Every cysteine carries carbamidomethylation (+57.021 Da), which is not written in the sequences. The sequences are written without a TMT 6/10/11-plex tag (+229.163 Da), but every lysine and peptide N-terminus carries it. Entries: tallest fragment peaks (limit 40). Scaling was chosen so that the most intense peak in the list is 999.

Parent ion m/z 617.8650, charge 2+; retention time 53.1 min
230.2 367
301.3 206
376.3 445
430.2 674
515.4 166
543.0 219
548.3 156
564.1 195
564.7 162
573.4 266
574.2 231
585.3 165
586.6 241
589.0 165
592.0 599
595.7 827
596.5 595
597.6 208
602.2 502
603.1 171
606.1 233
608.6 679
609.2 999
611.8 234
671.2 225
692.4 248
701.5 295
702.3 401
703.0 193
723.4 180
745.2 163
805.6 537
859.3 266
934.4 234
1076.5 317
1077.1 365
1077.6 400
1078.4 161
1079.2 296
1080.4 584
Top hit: AEIQGMK
Reliability: 98%
PTMs: only the fixed ones
Molecular formula: C48[13C]8H97N11[15N]2O15S
Theoretical neutral mass: 1233.7157 Da
Bond coverage: 5 of 6
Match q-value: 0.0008
Protein: Guided entry of tail-anchored proteins factor 1 (Get1, Q8K0D7)
Precursor neutral mass: 1233.715 Da
Stretches of unproven order: G5-M6
Marked peaks:
230.2 367 n/a
301.3 206 b1
376.3 445 y1
430.2 674 b2
515.4 166 a3
543.0 219 n/a
548.3 156 n/a
564.1 195 y3
564.7 162 n/a
573.4 266 n/a
574.2 231 n/a
585.3 165 n/a
586.6 241 n/a
589.0 165 n/a
592.0 599 n/a
595.7 827 n/a
596.5 595 n/a
597.6 208 n/a
602.2 502 n/a
603.1 171 n/a
606.1 233 n/a
608.6 679 n/a
609.2 999 precursor-H2O++
611.8 234 n/a
671.2 225 b4
692.4 248 y4
701.5 295 n/a
702.3 401 n/a
703.0 193 n/a
723.4 180 n/a
745.2 163 n/a
805.6 537 y5
859.3 266 b6
934.4 234 y6
1076.5 317 n/a
1077.1 365 n/a
1077.6 400 n/a
1078.4 161 n/a
1079.2 296 n/a
1080.4 584 n/a

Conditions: Material from Mus musculus was analysed. Sample details: strain: C57BL/6J background; material: hippocampus; time: postnatal day 20; extract: total proteome (phospho-enrichment flow-through), high-pH reversed-phase fraction; tmt mix: 5 control and 5 Ndr1/2 double knockout hippocampi; fraction: high-pH fraction 4. Peptides were produced with trypsin as the protease. Fragmentation: CID; instrument: Orbitrap Eclipse. Fragments were measured at unit resolution, so match them within 0.5 m/z.